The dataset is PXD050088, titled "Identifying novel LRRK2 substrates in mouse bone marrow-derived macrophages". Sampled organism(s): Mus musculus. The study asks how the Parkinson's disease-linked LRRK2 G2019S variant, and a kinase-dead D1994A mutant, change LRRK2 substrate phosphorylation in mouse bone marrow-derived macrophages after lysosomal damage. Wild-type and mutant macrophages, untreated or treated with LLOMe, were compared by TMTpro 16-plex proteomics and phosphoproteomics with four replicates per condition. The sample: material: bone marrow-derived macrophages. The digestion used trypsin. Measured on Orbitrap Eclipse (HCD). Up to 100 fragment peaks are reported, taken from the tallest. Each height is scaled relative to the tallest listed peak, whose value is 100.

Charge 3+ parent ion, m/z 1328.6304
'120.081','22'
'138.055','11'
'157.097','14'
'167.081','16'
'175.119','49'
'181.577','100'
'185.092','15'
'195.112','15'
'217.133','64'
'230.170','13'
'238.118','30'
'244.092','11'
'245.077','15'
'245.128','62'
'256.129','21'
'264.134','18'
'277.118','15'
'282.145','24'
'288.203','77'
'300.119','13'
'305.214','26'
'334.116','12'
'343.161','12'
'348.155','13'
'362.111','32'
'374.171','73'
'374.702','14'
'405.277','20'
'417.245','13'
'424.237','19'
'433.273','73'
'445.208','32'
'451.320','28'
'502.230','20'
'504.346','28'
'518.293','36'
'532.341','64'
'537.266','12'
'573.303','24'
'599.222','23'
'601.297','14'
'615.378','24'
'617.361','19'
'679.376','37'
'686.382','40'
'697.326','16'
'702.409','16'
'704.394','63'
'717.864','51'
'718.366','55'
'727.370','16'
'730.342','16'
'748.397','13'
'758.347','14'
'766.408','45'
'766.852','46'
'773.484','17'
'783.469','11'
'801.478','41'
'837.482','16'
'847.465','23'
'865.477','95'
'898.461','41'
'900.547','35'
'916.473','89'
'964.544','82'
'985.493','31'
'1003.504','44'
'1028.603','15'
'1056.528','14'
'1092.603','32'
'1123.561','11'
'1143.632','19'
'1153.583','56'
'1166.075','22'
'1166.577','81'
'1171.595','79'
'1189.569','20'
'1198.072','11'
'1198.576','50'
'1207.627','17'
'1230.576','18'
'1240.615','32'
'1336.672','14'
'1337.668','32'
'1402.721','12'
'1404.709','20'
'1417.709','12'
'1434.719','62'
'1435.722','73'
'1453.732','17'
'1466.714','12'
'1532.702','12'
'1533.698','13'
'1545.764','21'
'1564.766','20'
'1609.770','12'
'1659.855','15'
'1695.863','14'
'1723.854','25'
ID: [+304.2071]-QVM[+15.9949]SVVQDEESGLPFEAGVEPPS[+79.9663]PASPDSVTELR
P(correct): 60%
Also possible: [+304.2071]-QVM[+15.9949]SVVQDEESGLPFEAGVEPPSPAS[+79.9663]PDSVTELR (35%)
The site of the modification is ambiguous.
Taxon: Mus musculus
Peaks accounted for under the best match: [(120.081, "F immonium"), (157.097, "int. GV"), (167.081, "int. SP-H2O"), (175.119, "y1"), (185.092, "int. SP"), (195.112, "int. PP"), (217.133, "int. PF-CO"), (238.118, "int. PAS-H2O"), (244.092, "int. QD"), (245.077, "int. DE"), (245.128, "int. PF"), (256.129, "int. PAS"), (277.118, "int. FE"), (288.203, "y2"), (300.119, "int. SPD"), (305.214, "tag ion"), (343.161, "int. VQD"), (348.155, "int. FEA"), (362.111, "int. PPS[+79.9663]"), (374.171, "int. PFE"), (405.277, "a1"), (417.245, "y3"), (433.273, "b1"), (445.208, "int. PFEA"), (502.230, "int. PFEAG"), (504.346, "a2"), (518.293, "y4"), (532.341, "b2"), (601.297, "int. PFEAGV"), (615.378, "b3-CH4SO"), (617.361, "y5"), (679.376, "b3"), (686.382, "y6-H2O"), (702.409, "b4-CH4SO"), (704.394, "y6"), (717.864, "y14-H3PO4 2+"), (718.366, "y14-H3PO4 2+ M+1"), (748.397, "b4-H2O"), (758.347, "y14-NH3 2+"), (766.408, "b4"), (766.852, "y14 2+"), (801.478, "b5-CH4SO"), (837.482, "a5"), (847.465, "b5-H2O"), (865.477, "b5"), (898.461, "y8-H2O"), (900.547, "b6-CH4SO"), (916.473, "y8"), (964.544, "b6"), (985.493, "y9-H2O"), (1003.504, "y9"), (1028.603, "b7-CH4SO"), (1056.528, "y10-H2O"), (1092.603, "b7"), (1143.632, "b8-CH4SO"), (1153.583, "y11-H2O"), (1171.595, "y11"), (1207.627, "b8"), (1240.615, "y12-H3PO4"), (1336.672, "b9"), (1337.668, "y13-H3PO4"), (1434.719, "y14-H3PO4"), (1435.722, "y14-H3PO4 M+1"), (1532.702, "y14"), (1533.698, "y14 M+1"), (1545.764, "b12-CH4SO"), (1609.770, "b12")]